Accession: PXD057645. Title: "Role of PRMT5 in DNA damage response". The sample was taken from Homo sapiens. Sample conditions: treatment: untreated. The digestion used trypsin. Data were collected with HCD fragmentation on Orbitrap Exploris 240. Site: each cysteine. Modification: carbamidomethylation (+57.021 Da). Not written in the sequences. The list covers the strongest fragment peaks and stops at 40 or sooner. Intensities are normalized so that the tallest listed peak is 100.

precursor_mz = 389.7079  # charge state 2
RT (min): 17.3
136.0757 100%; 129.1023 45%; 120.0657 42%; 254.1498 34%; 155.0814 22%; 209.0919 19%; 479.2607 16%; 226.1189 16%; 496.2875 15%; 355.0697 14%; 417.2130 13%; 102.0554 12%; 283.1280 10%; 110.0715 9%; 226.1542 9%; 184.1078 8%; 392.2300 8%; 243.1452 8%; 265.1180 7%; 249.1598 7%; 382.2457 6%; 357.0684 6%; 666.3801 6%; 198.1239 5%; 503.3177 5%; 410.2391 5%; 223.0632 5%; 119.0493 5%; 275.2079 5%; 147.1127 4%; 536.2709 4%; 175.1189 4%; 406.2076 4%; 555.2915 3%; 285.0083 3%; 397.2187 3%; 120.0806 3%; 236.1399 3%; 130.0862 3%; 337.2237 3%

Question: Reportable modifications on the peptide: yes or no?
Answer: No.

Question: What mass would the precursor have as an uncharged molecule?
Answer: 777.401 Da, calculated as (m/z − 1.00728) × 2.

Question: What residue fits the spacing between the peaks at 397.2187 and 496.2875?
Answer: It works out to 99.0688, which fits valine (V) (residue mass 99.0684).

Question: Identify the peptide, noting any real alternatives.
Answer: NKPGVYT (prob. 0.95)

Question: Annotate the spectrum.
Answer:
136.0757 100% Imm-Y; 129.1023 45% ?; 120.0657 42% y1; 254.1498 34% int PGV; 155.0814 22% int PG; 209.0919 19% ?; 479.2607 16% b5-NH3; 226.1189 16% b2-NH3; 496.2875 15% b5; 355.0697 14% ?; 417.2130 13% int PGVY; 102.0554 12% y1-H2O; 283.1280 10% y2; 110.0715 9% ?; 226.1542 9% int KP; 184.1078 8% ?; 392.2300 8% ?; 243.1452 8% b2; 265.1180 7% y2-H2O; 249.1598 7% ?; 382.2457 6% int KPGV; 357.0684 6% ?; 666.3801 6% ?; 198.1239 5% ?; 503.3177 5% ?; 410.2391 5% ?; 223.0632 5% ?; 119.0493 5% ?; 275.2079 5% ?; 147.1127 4% ?; 536.2709 4% y5; 175.1189 4% ?; 406.2076 4% ?; 555.2915 3% ?; 285.0083 3% ?; 397.2187 3% b4; 120.0806 3% ?; 236.1399 3% ?; 130.0862 3% ?; 337.2237 3% ?